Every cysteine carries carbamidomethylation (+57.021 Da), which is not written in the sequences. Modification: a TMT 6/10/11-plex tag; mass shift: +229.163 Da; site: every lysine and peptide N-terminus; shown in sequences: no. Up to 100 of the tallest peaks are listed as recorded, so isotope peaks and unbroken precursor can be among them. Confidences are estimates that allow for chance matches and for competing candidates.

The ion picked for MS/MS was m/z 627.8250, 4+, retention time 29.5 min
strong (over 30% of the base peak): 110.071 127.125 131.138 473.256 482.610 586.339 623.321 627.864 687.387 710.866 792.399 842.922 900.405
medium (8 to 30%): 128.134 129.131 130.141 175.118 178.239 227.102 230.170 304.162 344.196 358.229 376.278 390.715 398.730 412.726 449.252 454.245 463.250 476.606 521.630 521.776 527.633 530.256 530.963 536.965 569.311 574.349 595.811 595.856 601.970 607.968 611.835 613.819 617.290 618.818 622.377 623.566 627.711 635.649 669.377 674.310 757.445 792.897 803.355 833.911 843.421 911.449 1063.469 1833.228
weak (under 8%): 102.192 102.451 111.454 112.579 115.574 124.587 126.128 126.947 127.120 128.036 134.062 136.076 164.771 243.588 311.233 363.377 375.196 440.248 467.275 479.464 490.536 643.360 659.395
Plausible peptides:
#1 QDITHTYKYPEGSPEER (confident, 99%)
Modified residues: only the fixed ones
Share of listed intensity explained: 73%
Bonds covered: 15 of 16
Protein match: Protein-glutamine gamma-glutamyltransferase 2 (TGM2, A0ABI7XYT1)
Location: 526-542
Peak identities:
y1 175.118
y2 304.162
y4 530.256
y5 617.290
y6 674.310
y7 803.355
y8 900.405
y9 1063.469
y10 2+ 710.866
y11 2+ 792.399
y12 2+ 842.922
y13 2+ 911.449
y13 3+ 607.968
b1 358.229
b2 473.256
b3 586.339
b4 687.387
b5 2+ 412.726
b6 2+ 463.250
b8 3+ 482.610
b9 3+ 536.965
b10 3+ 569.311
y12-H2O 2+ 833.911
b4-H2O 669.377
b6-H2O 2+ 454.245
a4 659.395
precursor-H2O 4+ 623.321
precursor-NH3 4+ 623.566
int PE 227.102
int TYK 622.377
H immonium 110.071
Y immonium 136.076
whole tag 230.170
tag reporter 126.128
tag reporter 127.120
tag reporter 127.125
tag reporter 128.134
tag reporter 129.131
tag reporter 130.141
tag reporter 131.138
y11 2+ isotope 792.897
y12 2+ isotope 843.421

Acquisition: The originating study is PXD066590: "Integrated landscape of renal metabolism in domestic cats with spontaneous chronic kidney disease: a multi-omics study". Sample: Felis catus. Sample conditions: material: kidney medulla. The digesting enzyme was trypsin. These spectra were measured on Orbitrap Fusion Lumos.